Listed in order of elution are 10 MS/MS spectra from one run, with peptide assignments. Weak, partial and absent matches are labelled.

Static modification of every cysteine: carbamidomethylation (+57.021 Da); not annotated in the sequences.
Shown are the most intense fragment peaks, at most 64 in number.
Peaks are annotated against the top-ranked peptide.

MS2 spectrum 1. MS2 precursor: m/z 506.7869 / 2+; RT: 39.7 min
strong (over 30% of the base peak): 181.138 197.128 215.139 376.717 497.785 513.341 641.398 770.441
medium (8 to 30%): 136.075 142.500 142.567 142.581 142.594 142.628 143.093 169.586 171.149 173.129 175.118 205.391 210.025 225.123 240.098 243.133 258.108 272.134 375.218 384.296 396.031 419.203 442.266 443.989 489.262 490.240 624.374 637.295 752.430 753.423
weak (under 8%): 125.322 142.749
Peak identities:
181.14 y1
215.14 a2
225.12 b2-H2O
240.10 internal EQ-H2O
243.13 b2
258.11 internal EQ
376.72 y6-H2O++
384.30 y3
442.27 y7++
497.79 precursor-H2O++
513.34 y4
624.37 y5-NH3
641.40 y5
752.43 y6-H2O
770.44 y6
Putative IDs:
1. ELEQEAK[+4.0251]R[+6.0201]: 0.99
Mods: a SILAC label on K7 and a heavy SILAC label on R8
Theoretical neutral mass: 1011.5594 Da
Backbone bonds with an ion: 6 of 7

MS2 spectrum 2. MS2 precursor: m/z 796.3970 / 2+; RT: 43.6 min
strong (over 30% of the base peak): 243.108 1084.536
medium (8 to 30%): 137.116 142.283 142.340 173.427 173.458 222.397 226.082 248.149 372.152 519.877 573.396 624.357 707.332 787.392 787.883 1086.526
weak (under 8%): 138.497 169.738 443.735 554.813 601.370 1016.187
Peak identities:
137.12 y1-H2O
226.08 b2-NH3
243.11 b2
372.15 b3
787.39 precursor-H2O++
787.88 precursor-NH3++
1084.54 y11
Putative IDs:
1. NQEK[+8.0142]PSNSESSLGAK[+8.0142]: 0.60

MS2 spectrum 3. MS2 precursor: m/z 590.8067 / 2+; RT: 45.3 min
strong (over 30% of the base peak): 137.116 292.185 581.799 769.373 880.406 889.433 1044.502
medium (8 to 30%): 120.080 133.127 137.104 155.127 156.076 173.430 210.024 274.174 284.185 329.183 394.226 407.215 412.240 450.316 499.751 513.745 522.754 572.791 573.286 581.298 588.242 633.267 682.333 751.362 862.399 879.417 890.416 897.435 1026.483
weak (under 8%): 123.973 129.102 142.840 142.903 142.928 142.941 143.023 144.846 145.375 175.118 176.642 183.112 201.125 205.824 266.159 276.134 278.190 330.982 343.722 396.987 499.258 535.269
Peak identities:
120.08 immonium F
137.12 y1-H2O
155.13 y1
274.17 y2-H2O
276.13 internal FQ
284.19 b2
292.19 y2
394.23 b3-H2O
407.22 y3
412.24 b3
513.75 b8++
522.75 y8++
535.27 y4
581.80 precursor-H2O++
682.33 y5
751.36 y6-H2O
769.37 y6
879.42 y7-H2O
880.41 y7-NH3
889.43 b7
897.44 y7
1026.48 b8
1044.50 y8
Putative IDs:
1. K[+8.0142]FQSFQDHK[+8.0142]: 0.99
Mods: a heavy SILAC label on K1 and a heavy SILAC label on K9
Theoretical neutral mass: 1179.6008 Da
Backbone bonds with an ion: 8 of 8

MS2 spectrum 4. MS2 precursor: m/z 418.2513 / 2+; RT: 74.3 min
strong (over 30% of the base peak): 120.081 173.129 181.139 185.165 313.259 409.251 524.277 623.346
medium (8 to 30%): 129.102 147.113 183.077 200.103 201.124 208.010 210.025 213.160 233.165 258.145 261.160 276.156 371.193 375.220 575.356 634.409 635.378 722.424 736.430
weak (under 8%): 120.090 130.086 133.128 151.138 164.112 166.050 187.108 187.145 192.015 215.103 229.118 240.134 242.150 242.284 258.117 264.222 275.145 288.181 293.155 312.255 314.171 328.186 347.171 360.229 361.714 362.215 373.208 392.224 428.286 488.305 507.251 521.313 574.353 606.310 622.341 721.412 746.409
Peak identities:
164.11 y1-NH3
181.14 y1
185.17 a2
187.11 internal VD-CO
201.12 internal VE-CO
213.16 b2
215.10 internal VD
229.12 internal VE
293.16 y2-NH3
314.17 internal VDV
328.19 internal LVD
392.22 y3-NH3
409.25 y3
507.25 y4-NH3
524.28 y4
623.35 y5
736.43 y6
Putative IDs:
1. VLVDVER[+6.0201]: 0.99
Mods: a heavy SILAC label on R7
Theoretical neutral mass: 834.4906 Da
Backbone bonds with an ion: 5 of 6

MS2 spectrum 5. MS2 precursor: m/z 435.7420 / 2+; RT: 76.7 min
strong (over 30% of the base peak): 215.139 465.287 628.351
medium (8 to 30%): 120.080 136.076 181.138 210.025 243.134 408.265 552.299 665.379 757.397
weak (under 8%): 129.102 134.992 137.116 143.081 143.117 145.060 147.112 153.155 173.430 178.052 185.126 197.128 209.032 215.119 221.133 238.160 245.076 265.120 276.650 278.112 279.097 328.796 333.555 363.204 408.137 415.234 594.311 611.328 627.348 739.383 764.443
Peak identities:
136.08 immonium Y
181.14 y1
215.14 a2
221.13 y2-NH3
238.16 y2
243.13 b2
278.11 internal YGG
408.27 y4
465.29 y5
611.33 y6-NH3
628.35 y6
739.38 y7-H2O
757.40 y7
Putative IDs:
1. LEYGGLGR[+6.0201]: 0.99
Mods: a heavy SILAC label on R8
Theoretical neutral mass: 869.4702 Da
Backbone bonds with an ion: 6 of 7

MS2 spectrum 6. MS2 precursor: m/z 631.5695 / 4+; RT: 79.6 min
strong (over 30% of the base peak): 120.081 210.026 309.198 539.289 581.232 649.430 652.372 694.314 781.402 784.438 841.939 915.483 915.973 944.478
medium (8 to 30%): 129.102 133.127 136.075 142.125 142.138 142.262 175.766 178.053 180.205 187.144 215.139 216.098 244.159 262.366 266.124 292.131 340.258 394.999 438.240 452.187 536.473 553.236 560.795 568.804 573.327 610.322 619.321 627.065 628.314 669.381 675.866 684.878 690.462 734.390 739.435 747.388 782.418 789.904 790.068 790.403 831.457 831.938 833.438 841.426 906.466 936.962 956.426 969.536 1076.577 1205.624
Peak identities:
120.08 immonium F
136.08 immonium Y
187.14 internal IT-CO
215.14 internal IT
266.12 b2
309.20 y2
438.24 y3
452.19 b4
539.29 y4
553.24 a5
581.23 b5
627.07 precursor-H2O++++
652.37 y5
669.38 y10++
694.31 b6
781.40 y6
784.44 y12++
790.40 b13++
833.44 y13-NH3++
841.94 y13++
906.47 y14-H2O++
915.48 y14++
944.48 y7
956.43 b8
1076.58 y8
1205.62 y9
Putative IDs:
1. HQEGEIFDTEK[+4.0251]EK[+4.0251]YEITEQR[+6.0201]: 0.99
Mods: a SILAC label on K11, a SILAC label on K13 and a heavy SILAC label on R20
Theoretical neutral mass: 2522.2472 Da
Backbone bonds with an ion: 15 of 19

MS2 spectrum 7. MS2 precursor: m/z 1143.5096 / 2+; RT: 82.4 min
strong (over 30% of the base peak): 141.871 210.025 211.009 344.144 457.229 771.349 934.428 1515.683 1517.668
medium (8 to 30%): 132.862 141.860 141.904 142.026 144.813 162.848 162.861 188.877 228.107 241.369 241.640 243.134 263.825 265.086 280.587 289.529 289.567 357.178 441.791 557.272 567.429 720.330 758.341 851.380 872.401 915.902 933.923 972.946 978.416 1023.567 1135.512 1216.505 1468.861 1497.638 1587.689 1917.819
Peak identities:
344.14 b3
357.18 internal IEN
457.23 b4
557.27 y5
720.33 y6
758.34 y13++
771.35 b7
851.38 b8-NH3
978.42 y8
1216.51 y10
1497.64 y13-H2O
1515.68 y13
Putative IDs:
1. DDIIENAPTTHTEEYSGEEK[+8.0142]: 0.90
Mods: a heavy SILAC label on K20
Theoretical neutral mass: 2285.0063 Da
Backbone bonds with an ion: 7 of 19

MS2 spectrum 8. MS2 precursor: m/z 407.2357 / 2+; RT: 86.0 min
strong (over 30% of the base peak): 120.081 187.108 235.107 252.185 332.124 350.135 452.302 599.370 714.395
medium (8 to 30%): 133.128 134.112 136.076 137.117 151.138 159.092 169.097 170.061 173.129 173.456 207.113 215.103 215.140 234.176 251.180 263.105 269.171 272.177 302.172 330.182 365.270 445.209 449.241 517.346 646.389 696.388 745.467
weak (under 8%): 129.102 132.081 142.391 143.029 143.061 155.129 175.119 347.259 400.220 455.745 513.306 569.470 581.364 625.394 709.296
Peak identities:
120.08 immonium F
133.13 y1-H2O
134.11 y1-NH3
151.14 y1
187.11 a2
207.11 internal FS-CO
215.10 b2
215.14 internal IT
234.18 y2-H2O
235.11 internal FS
252.19 y2
263.11 internal DF
302.17 internal SIT
332.12 internal DFS-H2O
347.26 y3-H2O
350.14 internal DFS
365.27 y3
449.24 internal FSIT
452.30 y4
581.36 y5-H2O
599.37 y5
696.39 y6-H2O
714.40 y6
Putative IDs:
1. VDFSITK[+4.0251]: 0.99
Mods: a SILAC label on K7
Theoretical neutral mass: 812.4582 Da
Backbone bonds with an ion: 6 of 6

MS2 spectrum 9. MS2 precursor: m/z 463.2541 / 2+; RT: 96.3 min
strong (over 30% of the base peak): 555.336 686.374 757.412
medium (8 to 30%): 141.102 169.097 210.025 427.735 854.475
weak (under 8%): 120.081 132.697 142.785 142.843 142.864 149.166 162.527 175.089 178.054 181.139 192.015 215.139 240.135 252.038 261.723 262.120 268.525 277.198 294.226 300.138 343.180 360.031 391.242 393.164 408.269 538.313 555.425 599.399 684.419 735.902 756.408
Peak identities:
120.08 immonium F
141.10 a2
169.10 b2
181.14 y1
240.14 b3
262.12 internal FN
277.20 y2-NH3
294.23 y2
300.14 internal PAM
391.24 y3-NH3
408.27 y3
427.74 y7++
538.31 y4-NH3
555.34 y4
686.37 y5
757.41 y6
854.48 y7
Putative IDs:
1. APAMFNIR[+6.0201]: 0.99
Mods: a heavy SILAC label on R8
Theoretical neutral mass: 924.4947 Da
Backbone bonds with an ion: 7 of 7

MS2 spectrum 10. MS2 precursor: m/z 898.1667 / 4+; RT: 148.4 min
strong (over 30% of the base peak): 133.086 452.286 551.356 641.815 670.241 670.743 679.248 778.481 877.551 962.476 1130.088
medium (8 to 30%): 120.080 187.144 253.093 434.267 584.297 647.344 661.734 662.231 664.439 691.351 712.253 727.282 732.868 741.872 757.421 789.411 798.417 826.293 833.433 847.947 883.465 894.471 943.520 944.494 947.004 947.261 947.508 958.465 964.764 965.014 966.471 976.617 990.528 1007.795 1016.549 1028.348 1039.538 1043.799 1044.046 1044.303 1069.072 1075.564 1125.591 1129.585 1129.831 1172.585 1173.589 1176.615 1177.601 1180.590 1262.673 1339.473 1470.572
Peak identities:
120.08 immonium F
253.09 b2
670.24 b12-H2O++
670.74 b12-H2O++ iso1
679.25 b12++
712.25 b6
727.28 b13-NH3++
826.29 b7
833.43 y7
962.48 y8
1028.35 b9
1075.56 y9
1176.62 y10
1339.47 b12-H2O
1470.57 b13
Putative IDs:
1. HDSEQDNSDNNTIFVQGLGENVTIESVADYFK[+4.0251]: 0.90
Mods: a SILAC label on K32
Theoretical neutral mass: 3588.6430 Da
Backbone bonds with an ion: 10 of 31

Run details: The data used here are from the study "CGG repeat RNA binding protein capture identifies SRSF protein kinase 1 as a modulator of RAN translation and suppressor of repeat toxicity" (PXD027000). The sample originates from Homo sapiens. The study captures proteins bound to CGG repeat RNA inside cells to find regulators of repeat-associated non-AUG (RAN) translation in FXTAS. HEK293T cells were SILAC-labelled, with light cells expressing a PP7-tagged AUG-nLuc control RNA, medium cells a CGG100 repeat RNA and heavy cells a GGGGCC70 repeat RNA. Tagged RNAs were pulled down via FLAG-tagged PP7 coat protein under basal conditions or after thapsigargin-induced stress, in two independent experiments. Sample details: strain: HEK293T; material: cells; extract: FLAG pull-down of PP7-tagged RNA. Enzyme used for proteolysis: trypsin. Precursors were fragmented using HCD; instrument: Orbitrap Fusion.